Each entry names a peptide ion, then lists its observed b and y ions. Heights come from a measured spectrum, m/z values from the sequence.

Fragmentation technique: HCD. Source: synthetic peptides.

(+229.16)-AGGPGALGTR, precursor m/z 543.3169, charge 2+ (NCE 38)
175.119(819) "y1"
276.167(50) "y2"
301.207(450) "b1"
333.188(100) "y3"
336.195(20) "y7(2+)"
358.229(190) "b2"
393.217(10) "y9(2+)"
415.250(310) "b3"
446.272(80) "y4"
512.303(310) "b4"
517.309(40) "y5"
569.324(430) "b5"
574.331(40) "y6"
640.362(999) "b6"
671.383(170) "y7"
728.405(110) "y8"
753.446(360) "b7"
785.426(470) "y9"
810.467(230) "b8"
911.515(180) "b9"

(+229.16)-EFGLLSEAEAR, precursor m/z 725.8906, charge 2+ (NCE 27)
175.119(240) "y1"
246.156(999) "y2"
359.213(350) "b1"
446.236(290) "y4"
506.281(120) "b2"
563.303(50) "b3"
575.278(20) "y5"
662.310(80) "y6"
676.387(150) "b4"
775.394(80) "y7"
789.471(120) "b5"
888.479(30) "y8"
945.500(70) "y9"
1005.545(130) "b7"
1076.583(60) "b8"
1092.568(130) "y10"
1205.625(250) "b9"

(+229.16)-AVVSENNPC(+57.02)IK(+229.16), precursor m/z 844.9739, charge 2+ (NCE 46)
301.207(999) "b1"
376.276(280) "y1"
400.276(669) "b2"
489.360(100) "y2"
499.344(300) "b3"
586.376(140) "b4"
649.390(50) "y3"
715.419(100) "b5"
746.443(150) "y4"
829.462(80) "b6"
943.505(40) "b7"

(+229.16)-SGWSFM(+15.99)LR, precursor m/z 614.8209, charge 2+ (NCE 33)
175.119(999) "y1"
288.203(166) "y2"
317.202(333) "b1"
560.303(333) "b3"
647.335(500) "b4"
794.403(500) "b5"
941.439(333) "b6"

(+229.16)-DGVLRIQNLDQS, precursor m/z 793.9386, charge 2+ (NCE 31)
234.108(20) "y2"
345.197(120) "b1"
402.219(10) "b2"
501.287(40) "b3"
506.311(20) "b7(2+)"
563.333(40) "b8(2+)"
614.371(20) "b4"
619.875(60) "b9(2+)"
677.388(999) "b10(2+)"
741.417(220) "b11(2+)"
770.472(20) "b5"
973.506(10) "y8"
1086.590(20) "y9"
1125.658(10) "b8"
1238.742(10) "b9"
1242.680(80) "y11"
1353.769(20) "b10"